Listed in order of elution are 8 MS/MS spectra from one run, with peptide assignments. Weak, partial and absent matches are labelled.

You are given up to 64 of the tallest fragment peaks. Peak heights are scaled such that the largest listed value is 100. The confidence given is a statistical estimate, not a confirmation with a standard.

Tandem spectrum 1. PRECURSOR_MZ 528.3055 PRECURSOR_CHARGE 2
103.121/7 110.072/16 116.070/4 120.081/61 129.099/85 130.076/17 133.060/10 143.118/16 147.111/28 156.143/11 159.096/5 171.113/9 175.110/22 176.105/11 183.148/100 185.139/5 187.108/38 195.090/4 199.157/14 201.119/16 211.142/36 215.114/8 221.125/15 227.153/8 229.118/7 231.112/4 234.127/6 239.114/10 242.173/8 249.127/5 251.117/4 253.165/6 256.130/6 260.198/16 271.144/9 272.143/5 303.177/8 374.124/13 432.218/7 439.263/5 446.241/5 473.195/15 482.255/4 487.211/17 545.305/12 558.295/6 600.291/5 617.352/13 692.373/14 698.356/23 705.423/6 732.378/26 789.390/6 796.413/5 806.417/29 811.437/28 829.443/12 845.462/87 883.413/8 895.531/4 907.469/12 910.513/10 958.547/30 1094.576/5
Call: PIIDEEVLK - high
Elemental formula: C48H82N10O16; Explained intensity: 33%; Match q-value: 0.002; Precursor neutral mass: 1054.596 Da; Order not fixed by the main ion series: E5-V7
Fragment annotation:
103.121/7 [unassigned] 110.072/16 [unassigned] 116.070/4 [unassigned] 120.081/61 [unassigned] 129.099/85 [unassigned] 130.076/17 [unassigned] 133.060/10 [unassigned] 143.118/16 [unassigned] 147.111/28 [y1] 156.143/11 [unassigned] 159.096/5 [unassigned] 171.113/9 [unassigned] 175.110/22 [unassigned] 176.105/11 [unassigned] 183.148/100 [a2] 185.139/5 [unassigned] 187.108/38 [unassigned] 195.090/4 [unassigned] 199.157/14 [unassigned] 201.119/16 [unassigned] 211.142/36 [b2] 215.114/8 [unassigned] 221.125/15 [unassigned] 227.153/8 [unassigned] 229.118/7 [unassigned] 231.112/4 [unassigned] 234.127/6 [unassigned] 239.114/10 [unassigned] 242.173/8 [unassigned] 249.127/5 [unassigned] 251.117/4 [unassigned] 253.165/6 [unassigned] 256.130/6 [unassigned] 260.198/16 [y2] 271.144/9 [unassigned] 272.143/5 [unassigned] 303.177/8 [unassigned] 374.124/13 [unassigned] 432.218/7 [unassigned] 439.263/5 [unassigned] 446.241/5 [unassigned] 473.195/15 [unassigned] 482.255/4 [unassigned] 487.211/17 [unassigned] 545.305/12 [unassigned] 558.295/6 [unassigned] 600.291/5 [unassigned] 617.352/13 [y5] 692.373/14 [unassigned] 698.356/23 [unassigned] 705.423/6 [unassigned] 732.378/26 [y6] 789.390/6 [unassigned] 796.413/5 [b7] 806.417/29 [unassigned] 811.437/28 [unassigned] 829.443/12 [unassigned] 845.462/87 [y7] 883.413/8 [unassigned] 895.531/4 [unassigned] 907.469/12 [unassigned] 910.513/10 [unassigned] 958.547/30 [y8] 1094.576/5 [unassigned]

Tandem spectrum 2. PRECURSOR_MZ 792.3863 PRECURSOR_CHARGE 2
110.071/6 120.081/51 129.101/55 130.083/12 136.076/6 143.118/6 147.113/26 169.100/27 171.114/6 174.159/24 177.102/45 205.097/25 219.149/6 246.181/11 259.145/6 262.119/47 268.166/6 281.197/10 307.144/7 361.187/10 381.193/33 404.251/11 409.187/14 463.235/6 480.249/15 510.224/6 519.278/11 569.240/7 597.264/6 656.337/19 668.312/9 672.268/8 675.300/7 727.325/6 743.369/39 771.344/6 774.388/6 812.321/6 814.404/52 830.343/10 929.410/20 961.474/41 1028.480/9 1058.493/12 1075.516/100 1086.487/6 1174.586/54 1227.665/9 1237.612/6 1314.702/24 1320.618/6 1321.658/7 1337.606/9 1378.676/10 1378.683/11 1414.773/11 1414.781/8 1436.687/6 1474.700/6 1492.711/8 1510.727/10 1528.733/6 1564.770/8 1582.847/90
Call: GFGFVNFASHDSAVK as its M+1 isotope - high
Elemental formula: C73H103N19O21; Explained intensity: 60%; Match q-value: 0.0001; Precursor neutral mass: 1582.758 Da (M+1 peak); Order not fixed by the main ion series: G1-F2, S12-A13
Fragment annotation:
110.071/6 [imm H] 120.081/51 [imm F] 129.101/55 [y1-H2O] 130.083/12 [unassigned] 136.076/6 [unassigned] 143.118/6 [internal AV-CO] 147.113/26 [y1] 169.100/27 [unassigned] 171.114/6 [internal AV] 174.159/24 [unassigned] 177.102/45 [a2] 205.097/25 [b2] 219.149/6 [unassigned] 246.181/11 [y2] 259.145/6 [unassigned] 262.119/47 [b3] 268.166/6 [unassigned] 281.197/10 [unassigned] 307.144/7 [unassigned] 361.187/10 [internal FVN] 381.193/33 [a4] 404.251/11 [y4] 409.187/14 [b4] 463.235/6 [unassigned] 480.249/15 [unassigned] 510.224/6 [unassigned] 519.278/11 [y5] 569.240/7 [unassigned] 597.264/6 [unassigned] 656.337/19 [y6] 668.312/9 [unassigned] 672.268/8 [unassigned] 675.300/7 [unassigned] 727.325/6 [unassigned] 743.369/39 [y7] 771.344/6 [unassigned] 774.388/6 [unassigned] 812.321/6 [unassigned] 814.404/52 [y8] 830.343/10 [unassigned] 929.410/20 [unassigned] 961.474/41 [y9] 1028.480/9 [unassigned] 1058.493/12 [y10-NH3] 1075.516/100 [y10] 1086.487/6 [unassigned] 1174.586/54 [y11] 1227.665/9 [unassigned] 1237.612/6 [unassigned] 1314.702/24 [unassigned] 1320.618/6 [unassigned] 1321.658/7 [y12] 1337.606/9 [unassigned] 1378.676/10 [y13] 1378.683/11 [unassigned] 1414.773/11 [unassigned] 1414.781/8 [unassigned] 1436.687/6 [unassigned] 1474.700/6 [unassigned] 1492.711/8 [unassigned] 1510.727/10 [unassigned] 1528.733/6 [unassigned] 1564.770/8 [unassigned] 1582.847/90 [unassigned]

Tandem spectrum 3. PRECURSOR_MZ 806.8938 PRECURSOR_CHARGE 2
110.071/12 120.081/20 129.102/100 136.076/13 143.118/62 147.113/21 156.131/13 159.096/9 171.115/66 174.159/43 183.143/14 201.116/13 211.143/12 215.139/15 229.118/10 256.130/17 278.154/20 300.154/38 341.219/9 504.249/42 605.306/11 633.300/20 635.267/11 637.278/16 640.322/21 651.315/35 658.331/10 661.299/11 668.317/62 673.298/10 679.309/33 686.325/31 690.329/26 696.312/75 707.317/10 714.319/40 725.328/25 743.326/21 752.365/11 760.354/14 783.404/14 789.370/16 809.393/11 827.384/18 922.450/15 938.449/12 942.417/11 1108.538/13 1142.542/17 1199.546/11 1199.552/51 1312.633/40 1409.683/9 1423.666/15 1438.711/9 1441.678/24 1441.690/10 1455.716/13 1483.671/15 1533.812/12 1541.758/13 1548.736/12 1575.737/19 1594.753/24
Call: AVEIGSLDHWPEMK as its M+1 isotope - high
Elemental formula: C72H110N18O22S; Explained intensity: 42%; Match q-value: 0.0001; Precursor neutral mass: 1611.773 Da (M+1 peak); Order not fixed by the main ion series: A1-V2, S6-L7, P11-E12
Fragment annotation:
110.071/12 [imm H] 120.081/20 [unassigned] 129.102/100 [y1-H2O] 136.076/13 [unassigned] 143.118/62 [a2] 147.113/21 [y1] 156.131/13 [unassigned] 159.096/9 [unassigned] 171.115/66 [b2] 174.159/43 [unassigned] 183.143/14 [unassigned] 201.116/13 [unassigned] 211.143/12 [unassigned] 215.139/15 [unassigned] 229.118/10 [unassigned] 256.130/17 [unassigned] 278.154/20 [y2] 300.154/38 [b3] 341.219/9 [unassigned] 504.249/42 [y4] 605.306/11 [unassigned] 633.300/20 [unassigned] 635.267/11 [unassigned] 637.278/16 [unassigned] 640.322/21 [unassigned] 651.315/35 [unassigned] 658.331/10 [unassigned] 661.299/11 [unassigned] 668.317/62 [unassigned] 673.298/10 [y5-NH3] 679.309/33 [unassigned] 686.325/31 [unassigned] 690.329/26 [y5] 696.312/75 [unassigned] 707.317/10 [unassigned] 714.319/40 [unassigned] 725.328/25 [unassigned] 743.326/21 [unassigned] 752.365/11 [unassigned] 760.354/14 [unassigned] 783.404/14 [unassigned] 789.370/16 [unassigned] 809.393/11 [unassigned] 827.384/18 [y6] 922.450/15 [b9] 938.449/12 [unassigned] 942.417/11 [y7] 1108.538/13 [b10] 1142.542/17 [y9] 1199.546/11 [unassigned] 1199.552/51 [y10] 1312.633/40 [y11] 1409.683/9 [unassigned] 1423.666/15 [y12-H2O] 1438.711/9 [unassigned] 1441.678/24 [y12] 1441.690/10 [unassigned] 1455.716/13 [unassigned] 1483.671/15 [unassigned] 1533.812/12 [unassigned] 1541.758/13 [unassigned] 1548.736/12 [unassigned] 1575.737/19 [unassigned] 1594.753/24 [unassigned]

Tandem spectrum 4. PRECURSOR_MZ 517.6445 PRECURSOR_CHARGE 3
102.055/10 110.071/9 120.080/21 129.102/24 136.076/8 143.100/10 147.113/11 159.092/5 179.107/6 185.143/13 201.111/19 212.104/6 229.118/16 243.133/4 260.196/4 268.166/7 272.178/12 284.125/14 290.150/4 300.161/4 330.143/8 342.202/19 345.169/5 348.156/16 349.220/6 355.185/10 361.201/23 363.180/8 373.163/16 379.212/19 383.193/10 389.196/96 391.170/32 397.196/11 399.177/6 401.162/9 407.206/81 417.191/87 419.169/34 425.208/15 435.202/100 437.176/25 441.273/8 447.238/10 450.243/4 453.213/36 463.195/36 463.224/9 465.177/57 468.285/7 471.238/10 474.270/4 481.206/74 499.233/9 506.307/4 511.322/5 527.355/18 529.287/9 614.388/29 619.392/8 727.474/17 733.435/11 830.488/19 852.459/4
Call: VEIVPGEVISPGLIK as its M+1 isotope - fairly high
Elemental formula: C72H124N16O21; Explained intensity: 13%; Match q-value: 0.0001; Precursor neutral mass: 1549.912 Da (M+1 peak); Order not fixed by the main ion series: V1-E2, P5-V8, P11-L13
Fragment annotation:
102.055/10 [imm E] 110.071/9 [unassigned] 120.080/21 [unassigned] 129.102/24 [y1-H2O] 136.076/8 [unassigned] 143.100/10 [unassigned] 147.113/11 [y1] 159.092/5 [unassigned] 179.107/6 [unassigned] 185.143/13 [unassigned] 201.111/19 [unassigned] 212.104/6 [unassigned] 229.118/16 [b2] 243.133/4 [unassigned] 260.196/4 [y2] 268.166/7 [unassigned] 272.178/12 [unassigned] 284.125/14 [unassigned] 290.150/4 [unassigned] 300.161/4 [unassigned] 330.143/8 [unassigned] 342.202/19 [b3] 345.169/5 [unassigned] 348.156/16 [unassigned] 349.220/6 [unassigned] 355.185/10 [unassigned] 361.201/23 [unassigned] 363.180/8 [unassigned] 373.163/16 [unassigned] 379.212/19 [unassigned] 383.193/10 [unassigned] 389.196/96 [unassigned] 391.170/32 [unassigned] 397.196/11 [unassigned] 399.177/6 [unassigned] 401.162/9 [unassigned] 407.206/81 [unassigned] 417.191/87 [unassigned] 419.169/34 [unassigned] 425.208/15 [unassigned] 435.202/100 [unassigned] 437.176/25 [unassigned] 441.273/8 [b4] 447.238/10 [unassigned] 450.243/4 [unassigned] 453.213/36 [unassigned] 463.195/36 [unassigned] 463.224/9 [unassigned] 465.177/57 [unassigned] 468.285/7 [unassigned] 471.238/10 [unassigned] 474.270/4 [unassigned] 481.206/74 [unassigned] 499.233/9 [unassigned] 506.307/4 [unassigned] 511.322/5 [unassigned] 527.355/18 [y5] 529.287/9 [unassigned] 614.388/29 [y6] 619.392/8 [unassigned] 727.474/17 [y7] 733.435/11 [unassigned] 830.488/19 [unassigned] 852.459/4 [unassigned]

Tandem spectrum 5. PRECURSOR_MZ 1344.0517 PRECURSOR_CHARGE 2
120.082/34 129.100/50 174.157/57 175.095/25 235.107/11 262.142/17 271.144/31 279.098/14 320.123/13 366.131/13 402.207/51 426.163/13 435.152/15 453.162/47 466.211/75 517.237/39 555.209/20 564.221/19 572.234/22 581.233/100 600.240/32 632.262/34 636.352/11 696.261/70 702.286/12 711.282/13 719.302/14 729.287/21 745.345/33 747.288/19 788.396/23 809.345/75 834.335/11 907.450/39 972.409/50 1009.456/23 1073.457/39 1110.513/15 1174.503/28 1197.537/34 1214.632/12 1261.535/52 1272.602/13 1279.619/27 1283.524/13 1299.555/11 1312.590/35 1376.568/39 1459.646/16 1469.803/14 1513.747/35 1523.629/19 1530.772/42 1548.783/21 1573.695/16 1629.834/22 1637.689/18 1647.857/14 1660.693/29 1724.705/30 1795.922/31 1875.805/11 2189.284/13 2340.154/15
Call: SSYDFFSQSNFDSTTYLDN[+0.9840]GM[+15.9949]SR as its M+1 isotope - medium
Precursor neutral mass: 2686.089 Da (M+1 peak)
Fragment annotation:
120.082/34 [imm F] 129.100/50 [unassigned] 174.157/57 [unassigned] 175.095/25 [unassigned] 235.107/11 [internal FS] 262.142/17 [unassigned] 271.144/31 [unassigned] 279.098/14 [internal YD] 320.123/13 [b3-H2O] 366.131/13 [internal SYD] 402.207/51 [y4-CH4SO] 426.163/13 [internal YDF] 435.152/15 [b4-H2O] 453.162/47 [b4] 466.211/75 [y4] 517.237/39 [y5-CH4SO] 555.209/20 [unassigned] 564.221/19 [unassigned] 572.234/22 [unassigned] 581.233/100 [y5] 600.240/32 [unassigned] 632.262/34 [y6-CH4SO] 636.352/11 [unassigned] 696.261/70 [y6] 702.286/12 [unassigned] 711.282/13 [unassigned] 719.302/14 [unassigned] 729.287/21 [b6-H2O] 745.345/33 [y7-CH4SO] 747.288/19 [unassigned] 788.396/23 [unassigned] 809.345/75 [y7] 834.335/11 [b7] 907.450/39 [unassigned] 972.409/50 [y8] 1009.456/23 [y9-CH4SO] 1073.457/39 [y9] 1110.513/15 [y10-CH4SO] 1174.503/28 [y10] 1197.537/34 [y11-CH4SO] 1214.632/12 [unassigned] 1261.535/52 [y11] 1272.602/13 [unassigned] 1279.619/27 [unassigned] 1283.524/13 [unassigned] 1299.555/11 [unassigned] 1312.590/35 [unassigned] 1376.568/39 [y12] 1459.646/16 [unassigned] 1469.803/14 [unassigned] 1513.747/35 [unassigned] 1523.629/19 [y13] 1530.772/42 [unassigned] 1548.783/21 [unassigned] 1573.695/16 [unassigned] 1629.834/22 [unassigned] 1637.689/18 [y14] 1647.857/14 [unassigned] 1660.693/29 [unassigned] 1724.705/30 [y15] 1795.922/31 [unassigned] 1875.805/11 [y17-CH4SO] 2189.284/13 [unassigned] 2340.154/15 [unassigned]

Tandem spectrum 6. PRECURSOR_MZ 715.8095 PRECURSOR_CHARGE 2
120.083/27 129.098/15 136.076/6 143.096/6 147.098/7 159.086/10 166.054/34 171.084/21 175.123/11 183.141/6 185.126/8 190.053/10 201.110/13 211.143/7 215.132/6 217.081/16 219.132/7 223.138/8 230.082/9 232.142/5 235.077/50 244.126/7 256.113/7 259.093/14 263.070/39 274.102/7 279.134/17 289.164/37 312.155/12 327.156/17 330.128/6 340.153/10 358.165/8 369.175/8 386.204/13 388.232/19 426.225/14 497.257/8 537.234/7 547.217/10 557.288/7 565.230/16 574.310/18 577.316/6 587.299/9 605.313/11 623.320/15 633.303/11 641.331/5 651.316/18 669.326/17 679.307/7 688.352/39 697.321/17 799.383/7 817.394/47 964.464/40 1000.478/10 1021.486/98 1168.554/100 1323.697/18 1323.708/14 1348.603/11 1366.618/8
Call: N[+0.9840]M[+15.9949]FGFENWVGGR - high
Elemental formula: C64H87N17O19S; Explained intensity: 49%; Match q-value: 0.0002; Precursor neutral mass: 1429.604 Da; Order not fixed by the main ion series: N1-M2, G11-R12
Fragment annotation:
120.083/27 [imm F] 129.098/15 [unassigned] 136.076/6 [unassigned] 143.096/6 [unassigned] 147.098/7 [unassigned] 159.086/10 [unassigned] 166.054/34 [unassigned] 171.084/21 [unassigned] 175.123/11 [unassigned] 183.141/6 [unassigned] 185.126/8 [unassigned] 190.053/10 [unassigned] 201.110/13 [unassigned] 211.143/7 [unassigned] 215.132/6 [unassigned] 217.081/16 [unassigned] 219.132/7 [unassigned] 223.138/8 [unassigned] 230.082/9 [unassigned] 232.142/5 [y2] 235.077/50 [a2] 244.126/7 [unassigned] 256.113/7 [unassigned] 259.093/14 [unassigned] 263.070/39 [b2] 274.102/7 [unassigned] 279.134/17 [unassigned] 289.164/37 [y3] 312.155/12 [unassigned] 327.156/17 [unassigned] 330.128/6 [unassigned] 340.153/10 [unassigned] 358.165/8 [unassigned] 369.175/8 [unassigned] 386.204/13 [unassigned] 388.232/19 [y4] 426.225/14 [unassigned] 497.257/8 [unassigned] 537.234/7 [unassigned] 547.217/10 [unassigned] 557.288/7 [y5-NH3] 565.230/16 [unassigned] 574.310/18 [y5] 577.316/6 [unassigned] 587.299/9 [unassigned] 605.313/11 [unassigned] 623.320/15 [unassigned] 633.303/11 [unassigned] 641.331/5 [unassigned] 651.316/18 [unassigned] 669.326/17 [unassigned] 679.307/7 [unassigned] 688.352/39 [y6] 697.321/17 [unassigned] 799.383/7 [y7-H2O] 817.394/47 [y7] 964.464/40 [y8] 1000.478/10 [unassigned] 1021.486/98 [y9] 1168.554/100 [y10] 1323.697/18 [unassigned] 1323.708/14 [unassigned] 1348.603/11 [unassigned] 1366.618/8 [unassigned]

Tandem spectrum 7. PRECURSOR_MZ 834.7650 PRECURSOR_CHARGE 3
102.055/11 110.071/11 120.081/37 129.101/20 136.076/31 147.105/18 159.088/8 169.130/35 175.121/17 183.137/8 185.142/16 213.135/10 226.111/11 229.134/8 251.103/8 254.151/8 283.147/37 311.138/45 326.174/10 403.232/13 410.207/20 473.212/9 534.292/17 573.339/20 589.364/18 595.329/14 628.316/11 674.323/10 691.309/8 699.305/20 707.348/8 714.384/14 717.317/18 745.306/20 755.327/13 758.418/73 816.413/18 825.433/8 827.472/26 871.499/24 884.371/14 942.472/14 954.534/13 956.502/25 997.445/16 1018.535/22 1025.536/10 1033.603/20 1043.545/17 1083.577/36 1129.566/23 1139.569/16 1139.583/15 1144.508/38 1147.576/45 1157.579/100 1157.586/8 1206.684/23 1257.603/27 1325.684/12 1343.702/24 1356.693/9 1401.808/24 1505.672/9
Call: ESLRDIIESNPVEM[+15.9949]LGQGIIDR as its M+2 isotope - high
Elemental formula: C105H178N30O38S; Explained intensity: 43%; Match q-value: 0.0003; Precursor neutral mass: 2501.273 Da (M+2 peak); Order not fixed by the main ion series: E1-I6, P11-V12, G16-Q17, G18-I19, I20-D21
Fragment annotation:
102.055/11 [a1] 110.071/11 [unassigned] 120.081/37 [unassigned] 129.101/20 [unassigned] 136.076/31 [unassigned] 147.105/18 [unassigned] 159.088/8 [unassigned] 169.130/35 [unassigned] 175.121/17 [y1] 183.137/8 [unassigned] 185.142/16 [unassigned] 213.135/10 [unassigned] 226.111/11 [unassigned] 229.134/8 [unassigned] 251.103/8 [unassigned] 254.151/8 [unassigned] 283.147/37 [unassigned] 311.138/45 [unassigned] 326.174/10 [internal PVE] 403.232/13 [y3] 410.207/20 [unassigned] 473.212/9 [unassigned] 534.292/17 [unassigned] 573.339/20 [y5] 589.364/18 [unassigned] 595.329/14 [unassigned] 628.316/11 [unassigned] 674.323/10 [unassigned] 691.309/8 [unassigned] 699.305/20 [unassigned] 707.348/8 [unassigned] 714.384/14 [b6] 717.317/18 [unassigned] 745.306/20 [unassigned] 755.327/13 [unassigned] 758.418/73 [y7] 816.413/18 [unassigned] 825.433/8 [unassigned] 827.472/26 [b7] 871.499/24 [y8] 884.371/14 [unassigned] 942.472/14 [unassigned] 954.534/13 [y9-CH4SO] 956.502/25 [b8] 997.445/16 [unassigned] 1018.535/22 [y9] 1025.536/10 [b9-H2O] 1033.603/20 [unassigned] 1043.545/17 [b9] 1083.577/36 [y10-CH4SO] 1129.566/23 [y10-H2O] 1139.569/16 [b10-H2O] 1139.583/15 [unassigned] 1144.508/38 [unassigned] 1147.576/45 [y10] 1157.579/100 [b10] 1157.586/8 [unassigned] 1206.684/23 [unassigned] 1257.603/27 [unassigned] 1325.684/12 [y12-H2O] 1343.702/24 [y12] 1356.693/9 [unassigned] 1401.808/24 [unassigned] 1505.672/9 [unassigned]

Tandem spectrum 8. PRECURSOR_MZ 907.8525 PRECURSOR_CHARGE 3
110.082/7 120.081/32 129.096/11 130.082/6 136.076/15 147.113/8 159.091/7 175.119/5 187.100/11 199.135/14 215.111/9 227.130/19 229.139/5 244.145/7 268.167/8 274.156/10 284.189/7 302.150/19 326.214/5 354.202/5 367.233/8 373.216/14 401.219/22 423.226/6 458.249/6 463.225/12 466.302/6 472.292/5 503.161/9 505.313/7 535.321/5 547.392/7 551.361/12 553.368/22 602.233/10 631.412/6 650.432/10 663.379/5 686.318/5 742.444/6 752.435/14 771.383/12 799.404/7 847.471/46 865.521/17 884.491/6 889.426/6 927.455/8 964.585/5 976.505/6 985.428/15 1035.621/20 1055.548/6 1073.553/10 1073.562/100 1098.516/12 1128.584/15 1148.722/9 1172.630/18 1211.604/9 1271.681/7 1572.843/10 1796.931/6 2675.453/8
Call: IAVPAVVVSQALPGFVVPEPSQFLQK as its M+1 isotope - high
Elemental formula: C129H206N30O34; Explained intensity: 49%; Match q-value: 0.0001; Precursor neutral mass: 2720.536 Da (M+1 peak); Order not fixed by the main ion series: I1-V6, V8-Q10, P13-F15, P20-S21, F23-Q25
Fragment annotation:
110.082/7 [unassigned] 120.081/32 [imm F] 129.096/11 [unassigned] 130.082/6 [unassigned] 136.076/15 [unassigned] 147.113/8 [y1] 159.091/7 [unassigned] 175.119/5 [unassigned] 187.100/11 [unassigned] 199.135/14 [unassigned] 215.111/9 [unassigned] 227.130/19 [unassigned] 229.139/5 [unassigned] 244.145/7 [unassigned] 268.167/8 [y4(2+)] 274.156/10 [unassigned] 284.189/7 [unassigned] 302.150/19 [internal PGF] 326.214/5 [unassigned] 354.202/5 [unassigned] 367.233/8 [internal VPAV] 373.216/14 [unassigned] 401.219/22 [internal PGFV] 423.226/6 [internal VPEP] 458.249/6 [unassigned] 463.225/12 [unassigned] 466.302/6 [internal PAVVV] 472.292/5 [unassigned] 503.161/9 [unassigned] 505.313/7 [unassigned] 535.321/5 [y4] 547.392/7 [unassigned] 551.361/12 [b6] 553.368/22 [unassigned] 602.233/10 [unassigned] 631.412/6 [unassigned] 650.432/10 [b7] 663.379/5 [y5] 686.318/5 [internal PEPSQF] 742.444/6 [unassigned] 752.435/14 [unassigned] 771.383/12 [unassigned] 799.404/7 [unassigned] 847.471/46 [y7] 865.521/17 [unassigned] 884.491/6 [unassigned] 889.426/6 [unassigned] 927.455/8 [unassigned] 964.585/5 [b10] 976.505/6 [y8] 985.428/15 [unassigned] 1035.621/20 [b11] 1055.548/6 [y9-H2O] 1073.553/10 [unassigned] 1073.562/100 [y9] 1098.516/12 [unassigned] 1128.584/15 [unassigned] 1148.722/9 [b12] 1172.630/18 [y10] 1211.604/9 [unassigned] 1271.681/7 [y11] 1572.843/10 [y14] 1796.931/6 [unassigned] 2675.453/8 [unassigned]

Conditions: Digestion was done with trypsin.